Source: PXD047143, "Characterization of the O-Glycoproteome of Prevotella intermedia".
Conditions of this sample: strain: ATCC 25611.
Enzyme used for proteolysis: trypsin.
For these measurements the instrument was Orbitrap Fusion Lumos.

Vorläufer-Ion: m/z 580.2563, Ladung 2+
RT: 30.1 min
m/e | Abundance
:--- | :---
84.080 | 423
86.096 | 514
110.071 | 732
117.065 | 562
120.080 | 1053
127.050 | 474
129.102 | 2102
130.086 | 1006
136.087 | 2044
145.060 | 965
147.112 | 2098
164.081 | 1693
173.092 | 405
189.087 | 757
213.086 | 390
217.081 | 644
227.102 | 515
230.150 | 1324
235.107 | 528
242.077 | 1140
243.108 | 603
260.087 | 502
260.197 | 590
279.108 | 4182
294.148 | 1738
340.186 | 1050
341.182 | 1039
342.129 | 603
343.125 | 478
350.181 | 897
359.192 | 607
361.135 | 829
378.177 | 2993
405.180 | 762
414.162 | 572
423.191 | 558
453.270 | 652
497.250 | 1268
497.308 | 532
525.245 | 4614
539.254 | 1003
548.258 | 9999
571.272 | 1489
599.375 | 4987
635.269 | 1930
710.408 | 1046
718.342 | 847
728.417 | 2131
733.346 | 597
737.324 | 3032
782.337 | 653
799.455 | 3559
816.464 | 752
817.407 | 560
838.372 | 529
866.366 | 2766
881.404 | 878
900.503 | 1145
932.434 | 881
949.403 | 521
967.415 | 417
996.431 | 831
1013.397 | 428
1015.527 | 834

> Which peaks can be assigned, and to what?
147.112 [y1 +K], 294.148 [y2 +M[Oxidation]], 423.191 [y3 +E], 635.269 [y5 +PD], 782.337 [y6 +F], 881.404 [y7 +V], 996.431 [y8 +D], 164.081 [b1 +[Delta:H(2)C(2)]-H], 279.108 [b2 +D], 378.177 [b3 +V], 525.245 [b4 +F], 737.324 [b6 +PD], 866.366 [b7 +E], 1013.397 [b8 +M[Oxidation]], 129.102 [y1-H2O], 130.086 [y1-NH3], 230.150 [y2-CH4SO], 359.192 [y3-CH4SO], 405.180 [y3-H2O], 571.272 [y5-CH4SO], 718.342 [y6-CH4SO], 817.407 [y7-CH4SO], 932.434 [y8-CH4SO], 949.403 [b8-CH4SO], 136.087 [a1], 350.181 [a3], 497.250 [a4], 838.372 [a7], 548.258 [parent-CH4SO++], 213.086 [int. PD], 342.129 [int. PDE], 84.080 [immonium K-NH3], 110.071 [immonium H], 120.080 [immonium F]

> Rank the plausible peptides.
[Delta:H(2)C(2)]-HDVFPDEM[Oxidation]K (0.85); else none of these (0.15)

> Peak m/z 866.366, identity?
m/z 866.366 = b7; the first 7 residues (HDVFPDE), charge 1+.